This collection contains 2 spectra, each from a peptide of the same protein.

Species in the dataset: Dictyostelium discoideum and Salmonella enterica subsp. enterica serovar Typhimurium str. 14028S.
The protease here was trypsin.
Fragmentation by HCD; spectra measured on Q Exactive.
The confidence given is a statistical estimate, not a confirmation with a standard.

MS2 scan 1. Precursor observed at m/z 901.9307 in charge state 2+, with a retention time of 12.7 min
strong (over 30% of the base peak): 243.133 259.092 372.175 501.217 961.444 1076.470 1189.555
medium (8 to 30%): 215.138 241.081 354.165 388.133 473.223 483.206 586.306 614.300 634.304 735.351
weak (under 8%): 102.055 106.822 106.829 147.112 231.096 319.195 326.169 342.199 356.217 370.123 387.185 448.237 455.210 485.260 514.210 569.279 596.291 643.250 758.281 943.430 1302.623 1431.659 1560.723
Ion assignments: 102.055 (immonium E); 147.112 (y1); 215.138 (a2); 231.096 (int Q(deam)T); 241.081 (int EE-H2O); 243.133 (b2); 259.092 (int EE); 319.195 (y3); 326.169 (int IDP); 342.199 (int IID); 354.165 (b3-H2O); 356.217 (int EII); 370.123 (int EEE-H2O); 372.175 (b3); 388.133 (int EEE); 448.237 (y4); 455.210 (int IDPQ(deam)); 473.223 (a4); 483.206 (b4-H2O); 485.260 (int EEII); 501.217 (b4); 514.210 (int PQ(deam)TGE); 586.306 (a5); 596.291 (b5-H2O); 614.300 (b5); 634.304 (y6); 643.250 (int PQ(deam)TGEE); 735.351 (y7); 943.430 (y9-H2O); 961.444 (y9); 1076.470 (y10); 1189.555 (y11); 1560.723 (y14)
Peptide: IEEEIIDPQ(deam)TGEETAK
ID confidence: near certain, 98%

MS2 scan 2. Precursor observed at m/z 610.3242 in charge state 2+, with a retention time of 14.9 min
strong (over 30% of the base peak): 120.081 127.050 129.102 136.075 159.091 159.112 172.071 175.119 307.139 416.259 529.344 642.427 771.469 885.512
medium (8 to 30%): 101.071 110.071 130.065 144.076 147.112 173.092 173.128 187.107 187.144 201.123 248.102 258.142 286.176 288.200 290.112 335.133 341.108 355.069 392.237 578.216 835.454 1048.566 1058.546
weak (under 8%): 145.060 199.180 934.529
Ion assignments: 101.071 (immonium Q); 136.075 (immonium Y); 144.076 (a1); 172.071 (b1); 175.119 (y1); 288.200 (y2); 307.139 (a2); 335.133 (b2); 416.259 (y3); 529.344 (y4); 578.216 (b4); 642.427 (y5); 771.469 (y6); 885.512 (y7); 1048.566 (y8)
Peptide: (cam)-NYNELIQLR
ID confidence: very likely, 90%

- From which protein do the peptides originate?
  Vacuolar proton translocating ATPase 100 kDa subunit (vatM, Q54E04, Dictyostelium discoideum).

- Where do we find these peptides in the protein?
  NYNELIQLR (127-135), IEEEIIDPQTGEETAK (216-231).

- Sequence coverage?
  They account for 25 of the protein's 815 residues (3%).